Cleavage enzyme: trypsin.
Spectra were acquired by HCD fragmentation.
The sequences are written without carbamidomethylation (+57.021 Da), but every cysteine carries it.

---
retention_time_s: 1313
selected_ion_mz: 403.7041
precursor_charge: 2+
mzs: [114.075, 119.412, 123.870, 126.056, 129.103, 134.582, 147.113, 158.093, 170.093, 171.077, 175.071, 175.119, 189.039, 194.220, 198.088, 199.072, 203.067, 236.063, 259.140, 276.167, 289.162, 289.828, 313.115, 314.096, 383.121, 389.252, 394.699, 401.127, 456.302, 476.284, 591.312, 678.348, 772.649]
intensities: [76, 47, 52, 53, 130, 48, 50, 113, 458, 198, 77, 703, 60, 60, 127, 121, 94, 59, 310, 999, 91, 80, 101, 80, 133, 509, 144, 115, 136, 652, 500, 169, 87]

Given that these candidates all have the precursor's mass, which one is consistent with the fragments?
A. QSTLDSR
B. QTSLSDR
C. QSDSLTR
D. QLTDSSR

Select C (QSDSLTR). b and y ions matched to peaks: 3 for A, 2 for B, 6 for C and 2 for D.

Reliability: very strong
Fragment annotation:
| m/z | ion |
|---|---|
| 175.119 | y1+ |
| 276.167 | y2+ |
| 389.252 | y3+ |
| 476.284 | y4+ |
| 591.312 | y5+ |
| 678.348 | y6+ |
| 158.093 | y1-NH3+ |
| 259.140 | y2-NH3+ |
| 198.088 | b2-H2O+ |
| 199.072 | b2-NH3+ |
| 313.115 | b3-H2O+ |
| 314.096 | b3-NH3+ |
| 401.127 | b4-NH3+ |
| 394.699 | precursor-H2O++ |
| 175.071 | internal SD-CO |
| 203.067 | internal SD |